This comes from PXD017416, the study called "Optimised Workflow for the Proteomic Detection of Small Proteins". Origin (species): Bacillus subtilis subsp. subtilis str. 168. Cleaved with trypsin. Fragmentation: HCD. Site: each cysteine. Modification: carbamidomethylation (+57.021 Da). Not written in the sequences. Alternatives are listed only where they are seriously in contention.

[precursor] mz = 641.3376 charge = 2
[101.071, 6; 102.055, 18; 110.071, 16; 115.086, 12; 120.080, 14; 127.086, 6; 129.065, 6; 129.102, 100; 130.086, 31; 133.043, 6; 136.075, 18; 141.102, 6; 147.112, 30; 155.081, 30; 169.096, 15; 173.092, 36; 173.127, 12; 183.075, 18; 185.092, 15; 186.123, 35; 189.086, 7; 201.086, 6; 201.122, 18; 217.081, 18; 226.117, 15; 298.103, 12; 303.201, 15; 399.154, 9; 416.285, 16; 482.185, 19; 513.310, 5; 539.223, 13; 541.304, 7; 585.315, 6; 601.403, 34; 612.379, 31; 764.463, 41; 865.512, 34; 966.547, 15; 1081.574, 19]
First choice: EADTTYGKLGVK (prob. 99%)
Modifications: none; Precursor mass error: -0.5 ppm; Share of listed intensity explained: 67%; Bond coverage: 8 of 11; Neutral mass: 1280.661 Da; Specificity: one end was not made by the enzyme; Stretches of unproven order: E1-A2, G7-K8, G10-V11
Explained peaks:
102.055 a1
129.102 y1-H2O
130.086 y1-NH3
136.075 imm. Y
147.112 y1
173.092 a2
183.075 b2-H2O
186.123 internal GK
189.086 internal DT-CO
201.086 b2
217.081 internal DT
298.103 b3-H2O
303.201 y3
399.154 b4-H2O
416.285 y4
601.403 y6
764.463 y7
865.512 y8
966.547 y9
1081.574 y10